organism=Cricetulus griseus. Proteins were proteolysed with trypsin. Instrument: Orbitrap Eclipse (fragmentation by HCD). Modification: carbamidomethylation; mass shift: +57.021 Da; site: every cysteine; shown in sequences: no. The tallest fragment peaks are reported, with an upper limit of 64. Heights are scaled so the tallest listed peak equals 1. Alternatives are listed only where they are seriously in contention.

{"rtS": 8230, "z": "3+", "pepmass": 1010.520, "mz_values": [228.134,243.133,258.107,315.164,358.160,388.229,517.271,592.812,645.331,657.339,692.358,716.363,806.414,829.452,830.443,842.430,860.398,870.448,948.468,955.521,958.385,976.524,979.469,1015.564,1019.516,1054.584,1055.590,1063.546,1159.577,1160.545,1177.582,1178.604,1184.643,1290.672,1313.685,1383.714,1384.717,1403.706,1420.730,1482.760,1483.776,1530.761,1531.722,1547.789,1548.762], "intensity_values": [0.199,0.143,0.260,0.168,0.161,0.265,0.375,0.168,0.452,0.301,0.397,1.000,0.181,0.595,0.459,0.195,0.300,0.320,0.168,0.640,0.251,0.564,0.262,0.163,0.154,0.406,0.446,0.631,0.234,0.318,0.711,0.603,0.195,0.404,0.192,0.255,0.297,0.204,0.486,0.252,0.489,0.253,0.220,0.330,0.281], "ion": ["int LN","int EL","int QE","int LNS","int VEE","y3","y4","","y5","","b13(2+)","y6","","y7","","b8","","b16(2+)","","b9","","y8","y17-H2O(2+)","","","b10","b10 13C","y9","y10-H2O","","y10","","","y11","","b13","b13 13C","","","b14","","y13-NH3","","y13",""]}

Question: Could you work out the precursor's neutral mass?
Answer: Neutral mass = 3 × (m/z − 1.00728) = 3028.538 Da.

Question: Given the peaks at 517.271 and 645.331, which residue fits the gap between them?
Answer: The observed gap, 128.060, agrees with the residue mass of glutamine (Q), 128.059.

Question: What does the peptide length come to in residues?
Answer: A total of 27 residues.

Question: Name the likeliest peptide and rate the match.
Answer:
#1 KLNSGDNLIVEEAVQELNSFLAQENVR (almost certain)

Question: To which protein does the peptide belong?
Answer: E3 ubiquitin protein ligase (Rnf20, G3HJY1), residues 205 to 231.

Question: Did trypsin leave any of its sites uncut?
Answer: 1, on the C-terminal side of K1.

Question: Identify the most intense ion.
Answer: What appears at m/z 716.363 is y6, namely the last 6 residues (AQENVR), charge 1+.